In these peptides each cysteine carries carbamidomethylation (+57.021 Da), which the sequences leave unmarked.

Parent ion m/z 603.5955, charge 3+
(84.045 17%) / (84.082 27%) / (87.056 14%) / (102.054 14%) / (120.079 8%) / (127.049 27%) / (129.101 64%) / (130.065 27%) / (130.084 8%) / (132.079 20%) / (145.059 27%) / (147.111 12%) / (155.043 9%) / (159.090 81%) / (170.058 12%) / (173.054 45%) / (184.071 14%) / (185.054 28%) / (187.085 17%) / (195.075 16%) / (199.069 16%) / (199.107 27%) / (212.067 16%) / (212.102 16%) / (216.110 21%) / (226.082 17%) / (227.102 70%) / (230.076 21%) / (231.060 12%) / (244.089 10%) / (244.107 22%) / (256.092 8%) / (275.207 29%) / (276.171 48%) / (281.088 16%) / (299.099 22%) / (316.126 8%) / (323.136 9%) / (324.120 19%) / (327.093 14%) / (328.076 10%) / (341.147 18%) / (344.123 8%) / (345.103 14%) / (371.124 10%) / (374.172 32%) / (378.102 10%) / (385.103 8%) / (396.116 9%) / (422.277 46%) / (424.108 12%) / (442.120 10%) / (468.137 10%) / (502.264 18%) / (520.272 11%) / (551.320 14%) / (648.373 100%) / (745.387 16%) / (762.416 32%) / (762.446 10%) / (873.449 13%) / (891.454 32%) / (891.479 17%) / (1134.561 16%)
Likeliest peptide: DGGN(deam)NDTGWENPEFKK (possible, 60%); alternatively DGGNN(deam)DTGWENPEFKK (unlikely, 30%)
The doubt is over which residue is modified.
From protein: Oligopeptide ABC transporter periplasmic oligopeptide-binding protein OppA (oppA, A0A165B611) | Protein's organism: Bacillus subtilis | Observed mass: 1807.765 Da
Interpreted peaks for the leading candidate: Imm-E-H2O (84.045); Imm-K-NH3 (84.082); Imm-N (87.056); Imm-E (102.054); Imm-F (120.079); y1-H2O (129.101); y1-NH3 (130.084); a2 (145.059); y1 (147.111); b2-H2O (155.043); Imm-W (159.090); b2 (173.054); internal PE-CO (199.107); b3-H2O (212.067); internal NP (212.102); internal PE (227.102); b3 (230.076); internal GW (244.107); y2 (275.207); internal FK (276.171); internal ENP-H2O (323.136); b4-H2O (327.093); b4-NH3 (328.076); internal ENP (341.147); b4 (345.103); internal PEF (374.172); y3 (422.277); b5-NH3 (442.120); internal PEFK (502.264); y4 (551.320); y5 (648.373); y6-NH3 (745.387); y6 (762.416); y7-H2O (873.449); y7 (891.454); y9 (1134.561)

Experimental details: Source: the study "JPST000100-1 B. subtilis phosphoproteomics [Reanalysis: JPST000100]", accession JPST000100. Sample organism: Bacillus subtilis. Sample conditions: extract: phosphopeptide enrichment. Enzyme: trypsin. Instrument for these spectra: TripleTOF 5600.